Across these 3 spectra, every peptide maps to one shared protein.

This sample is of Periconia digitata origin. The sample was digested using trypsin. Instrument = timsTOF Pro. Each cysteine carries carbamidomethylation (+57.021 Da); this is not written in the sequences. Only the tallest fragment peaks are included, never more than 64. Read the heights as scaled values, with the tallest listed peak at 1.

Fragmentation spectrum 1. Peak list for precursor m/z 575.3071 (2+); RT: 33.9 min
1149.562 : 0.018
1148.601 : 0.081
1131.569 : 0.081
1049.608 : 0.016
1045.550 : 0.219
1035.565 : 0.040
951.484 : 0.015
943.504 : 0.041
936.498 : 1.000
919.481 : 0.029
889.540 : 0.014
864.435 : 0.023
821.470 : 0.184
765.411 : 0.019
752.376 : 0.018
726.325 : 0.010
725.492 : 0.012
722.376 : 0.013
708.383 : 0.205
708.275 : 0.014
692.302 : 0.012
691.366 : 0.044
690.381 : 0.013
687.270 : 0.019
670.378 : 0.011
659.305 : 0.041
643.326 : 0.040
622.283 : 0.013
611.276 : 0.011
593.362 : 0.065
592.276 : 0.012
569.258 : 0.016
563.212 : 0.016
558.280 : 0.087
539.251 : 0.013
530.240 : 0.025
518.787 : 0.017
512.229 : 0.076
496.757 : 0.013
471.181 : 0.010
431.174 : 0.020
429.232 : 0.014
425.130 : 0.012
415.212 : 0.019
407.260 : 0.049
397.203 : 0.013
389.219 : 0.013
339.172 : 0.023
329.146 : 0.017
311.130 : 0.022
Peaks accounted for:
* 936.498 = y8+
* 708.383 = y6+
* 821.470 = y7+
* 593.362 = y5+
* 407.260 = y3+
* 691.366 = y6-NH3+
* 1035.565 = y9+
* 311.130 = b3-H2O+
* 431.174 = int DLDS
* 329.146 = b3+
* 690.381 = y6-H2O+
* 726.325 = b7-NH3+
Peptide: NVDLDSVIFK, 99%

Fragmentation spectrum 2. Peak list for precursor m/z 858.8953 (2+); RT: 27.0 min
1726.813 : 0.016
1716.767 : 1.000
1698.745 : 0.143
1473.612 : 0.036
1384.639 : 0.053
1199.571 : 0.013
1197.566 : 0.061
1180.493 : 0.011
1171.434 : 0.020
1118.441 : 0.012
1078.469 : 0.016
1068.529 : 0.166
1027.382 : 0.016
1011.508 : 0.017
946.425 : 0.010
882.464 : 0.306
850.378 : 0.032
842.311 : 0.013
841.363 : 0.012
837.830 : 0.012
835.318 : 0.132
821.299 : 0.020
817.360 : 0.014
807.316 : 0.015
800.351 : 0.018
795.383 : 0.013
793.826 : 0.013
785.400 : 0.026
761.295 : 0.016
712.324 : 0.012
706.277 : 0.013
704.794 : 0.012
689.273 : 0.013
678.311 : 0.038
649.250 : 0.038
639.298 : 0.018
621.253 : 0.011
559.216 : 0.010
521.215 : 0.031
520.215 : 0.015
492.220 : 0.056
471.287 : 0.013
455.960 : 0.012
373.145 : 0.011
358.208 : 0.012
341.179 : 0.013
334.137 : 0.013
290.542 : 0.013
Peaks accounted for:
* 1716.767 = precursor+
* 882.464 = y8+
* 1068.529 = y10+
* 835.318 = b7+
* 1197.566 = y11+
* 492.220 = a4+
* 649.250 = b5+
* 1473.612 = b13+
* 850.378 = precursor-NH3++
* 785.400 = y7+
* 1011.508 = y9+
* 520.215 = b4+
* 471.287 = y4+
* 334.137 = b3+
* 706.277 = b6+
* 341.179 = y3-NH3+
* 358.208 = y3+
* 1118.441 = b10+
* 712.324 = y13-NH3++
* 373.145 = int EGW
Peptide: FEGWEGEPEGQLNPK, 99%

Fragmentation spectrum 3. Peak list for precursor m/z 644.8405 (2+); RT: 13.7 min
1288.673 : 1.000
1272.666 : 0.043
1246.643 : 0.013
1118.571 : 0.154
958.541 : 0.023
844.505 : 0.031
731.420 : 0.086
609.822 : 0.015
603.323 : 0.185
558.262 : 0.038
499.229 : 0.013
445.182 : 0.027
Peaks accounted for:
* 1288.673 = precursor+
* 603.323 = y5+
* 1118.571 = y9+
* 731.420 = y6+
* 558.262 = b5+
* 844.505 = y7+
* 445.182 = b4+
* 958.541 = y8+
Peptide: AVCNLKPVTMR, 99%

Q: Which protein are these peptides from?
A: tRNA-binding domain-containing protein (PDIGIT_LOCUS1919, A0A9W4XHN4).

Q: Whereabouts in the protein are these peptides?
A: NVDLDSVIFK (219-228), AVCNLKPVTMR (395-405), FEGWEGEPEGQLNPK (448-462).

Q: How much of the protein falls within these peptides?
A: The peptides cover 36 of the 523 residues, i.e. 7%.